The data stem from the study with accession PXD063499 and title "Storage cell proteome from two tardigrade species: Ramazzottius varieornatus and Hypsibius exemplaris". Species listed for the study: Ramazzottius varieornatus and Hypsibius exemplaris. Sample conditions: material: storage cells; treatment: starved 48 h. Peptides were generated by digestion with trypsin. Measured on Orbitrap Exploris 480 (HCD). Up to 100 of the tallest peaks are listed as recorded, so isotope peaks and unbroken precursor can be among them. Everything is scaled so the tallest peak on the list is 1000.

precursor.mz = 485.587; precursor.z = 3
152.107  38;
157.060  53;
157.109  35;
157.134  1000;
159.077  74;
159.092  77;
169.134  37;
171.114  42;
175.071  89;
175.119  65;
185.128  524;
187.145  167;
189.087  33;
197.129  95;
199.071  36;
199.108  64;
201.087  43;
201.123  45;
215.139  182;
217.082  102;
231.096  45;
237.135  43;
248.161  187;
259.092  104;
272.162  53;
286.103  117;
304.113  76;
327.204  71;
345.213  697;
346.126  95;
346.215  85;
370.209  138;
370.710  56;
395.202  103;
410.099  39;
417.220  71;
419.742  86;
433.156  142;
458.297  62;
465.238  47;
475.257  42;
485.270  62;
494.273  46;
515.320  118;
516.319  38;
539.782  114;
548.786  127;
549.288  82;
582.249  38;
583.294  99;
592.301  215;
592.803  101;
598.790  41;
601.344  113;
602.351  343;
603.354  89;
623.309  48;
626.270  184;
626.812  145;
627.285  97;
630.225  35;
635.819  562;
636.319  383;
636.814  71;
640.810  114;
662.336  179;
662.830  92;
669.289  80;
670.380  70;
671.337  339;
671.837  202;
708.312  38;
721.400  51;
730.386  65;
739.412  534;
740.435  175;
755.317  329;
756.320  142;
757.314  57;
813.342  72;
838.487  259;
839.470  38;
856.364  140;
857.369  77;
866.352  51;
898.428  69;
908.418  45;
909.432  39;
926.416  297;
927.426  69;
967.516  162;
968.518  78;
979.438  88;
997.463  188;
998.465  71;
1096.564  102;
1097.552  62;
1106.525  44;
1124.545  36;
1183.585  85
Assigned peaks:
248.161 → y2 +TK
345.213 → y3 +P
458.297 → y4 +L
515.320 → y5 +G
602.351 → y6 +S
739.412 → y7 +H
370.209 → y7^2
419.742 → y8^2 +V
967.516 → y9 +E
1096.564 → y10 +E
548.786 → y10^2
592.301 → y11^2 +S
395.202 → y11^3
635.819 → y12^2 +S
671.337 → y13^2 +A
185.128 → b2 +LA
272.162 → b3 +S
997.463 → b10
327.204 → y3-H2O
721.400 → y7-H2O
475.257 → y9-H2O^2
539.782 → y10-H2O^2
583.294 → y11-H2O^2
626.812 → y12-H2O^2
662.336 → y13-H2O^2
157.134 → a2
157.060 → int SS-H2O
159.077 → int AS
171.114 → int GL
175.071 → int SS
189.087 → int SE-CO
199.071 → int SE-H2O
199.108 → int PT
217.082 → int SE
231.096 → int EE-CO
237.135 → int VH
259.092 → int EE
286.103 → int SSE-H2O
304.113 → int SSE
346.126 → int SEE
433.156 → int SSEE
346.215 → y3 13C
370.710 → y7^2 13C
516.319 → y5 13C
549.288 → y10^2 13C
592.803 → y11^2 13C
603.354 → y6 13C
636.319 → y12^2 13C
671.837 → y13^2 13C
968.518 → y9 13C
998.465 → b10 13C
Rank 1: LASSEEVHSGLPTK 0.99
PTMs: none
Formula: C62H103N17O23
Intensity explained: 66%
Backbone bonds with an ion: 12 of 13
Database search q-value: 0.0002
From protein: Saccharopine dehydrogenase NADP binding domain-containing protein (RvY_16013-1, A0A1D1VWX5)
Species: Ramazzottius varieornatus
Order taken from the database: T13-K14